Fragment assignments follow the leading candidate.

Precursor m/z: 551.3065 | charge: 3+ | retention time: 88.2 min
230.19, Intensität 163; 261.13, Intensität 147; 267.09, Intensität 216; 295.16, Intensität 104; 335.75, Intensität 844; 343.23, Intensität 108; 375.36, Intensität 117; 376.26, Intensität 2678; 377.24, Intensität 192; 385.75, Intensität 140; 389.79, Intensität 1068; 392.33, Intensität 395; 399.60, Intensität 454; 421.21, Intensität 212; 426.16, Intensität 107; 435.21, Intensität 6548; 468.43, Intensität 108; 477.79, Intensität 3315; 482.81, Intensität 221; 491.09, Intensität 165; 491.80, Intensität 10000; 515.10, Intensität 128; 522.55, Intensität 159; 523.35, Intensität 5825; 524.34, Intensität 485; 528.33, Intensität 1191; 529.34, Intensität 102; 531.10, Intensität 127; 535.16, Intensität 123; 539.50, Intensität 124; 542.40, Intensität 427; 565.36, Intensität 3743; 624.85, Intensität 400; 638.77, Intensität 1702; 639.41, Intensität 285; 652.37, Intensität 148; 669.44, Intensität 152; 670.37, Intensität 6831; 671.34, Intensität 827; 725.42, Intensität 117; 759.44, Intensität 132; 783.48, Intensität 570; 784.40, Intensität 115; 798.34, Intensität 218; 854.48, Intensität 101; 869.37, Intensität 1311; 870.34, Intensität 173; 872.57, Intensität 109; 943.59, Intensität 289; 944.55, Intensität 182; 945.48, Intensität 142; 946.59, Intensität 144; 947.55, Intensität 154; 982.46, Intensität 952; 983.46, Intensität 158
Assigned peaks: 376.26 [y1+ +K[TMT6plex]], 523.35 [y2+ +F], 670.37 [y3+ +F], 335.75 [y3++], 783.48 [y4+ +I], 392.33 [y4++], 798.34 [b5+], 399.60 [b5++], 869.37 [b6+ +A], 435.21 [b6++], 982.46 [b7+ +I], 491.80 [b7++], 565.36 [b8++ +F], 638.77 [b9++ +F], 482.81 [b7-H2O++], 377.24 [y1+ M+1], 524.34 [y2+ M+1], 671.34 [y3+ M+1], 784.40 [y4+ M+1], 870.34 [b6+ M+1], 983.46 [b7+ M+1]
Candidate: [TMT6plex]-HVDGC[Carbamidomethyl]AIFFK[TMT6plex] [0.99]
Formula: C71[13C]8H120N16[15N]2O18S | Monoisotopic mass: 1650.8958 Da | Bonds covered: 5 of 9 | Neutral mass: 1650.898 Da | Stretches of unproven order: H1-C5

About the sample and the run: The sample was prepared from Homo sapiens. Conditions of this sample: run type: fraction series; strain: Jurkat; material: cells; health: T-cell acute lymphoblastic leukemia cell line; time: 4 hours; tmt channels: vehicle (DMSO) x3, ALV1 1 µM, ALV2 1 µM; fraction: 4. Protein digestion was performed with trypsin. MS2 spectra: CID, acquired on Orbitrap Fusion Lumos. Fragments were measured at unit resolution, so match them within 0.5 m/z.